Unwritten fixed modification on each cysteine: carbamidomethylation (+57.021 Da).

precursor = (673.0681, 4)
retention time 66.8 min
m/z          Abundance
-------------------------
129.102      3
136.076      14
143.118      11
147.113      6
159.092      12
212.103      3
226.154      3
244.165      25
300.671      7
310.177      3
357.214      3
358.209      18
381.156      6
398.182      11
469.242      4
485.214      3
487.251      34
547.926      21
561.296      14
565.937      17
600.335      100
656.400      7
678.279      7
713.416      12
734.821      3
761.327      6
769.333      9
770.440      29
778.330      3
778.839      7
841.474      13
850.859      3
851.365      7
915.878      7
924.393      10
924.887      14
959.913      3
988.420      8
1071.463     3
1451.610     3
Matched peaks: y1-H2O (129.102); imm(Y) (136.076); y1 (147.113); imm(W) (159.092); b2 (212.103); y2-H2O (226.154); y2 (244.165); y5(2+) (300.671); y6(2+) (357.214); y3 (358.209); b3-NH3 (381.156); b3 (398.182); y4-H2O (469.242); b4 (485.214); y4 (487.251); y5 (600.335); b11(2+) (678.279); y6 (713.416); b12(2+) (734.821); b13-H2O(2+) (769.333); y7 (770.440); b13(2+) (778.330); y8 (841.474); b14-H2O(2+) (850.859); b14-H2O(2+) 13C (851.365); b15-NH3(2+) (915.878); b15(2+) (924.393); b15(2+) 13C (924.887); b16(2+) (959.913); b17(2+) (988.420); b12-NH3 (1451.610)
Likeliest peptide: NPWSMDENLMHISYEAGILENPK as its M+1 isotope (90%)
Modified residues: none; Theoretical neutral mass: 2687.2360 Da; Intensity explained: 81%; Backbone bonds with an ion: 14 of 22; Organism: Homo sapiens; Order not fixed by the main ion series: N1-P2, M5-H11, Y14-E15

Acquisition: The sample originates from Homo sapiens. Protease used: trypsin. Fragmentation | HCD.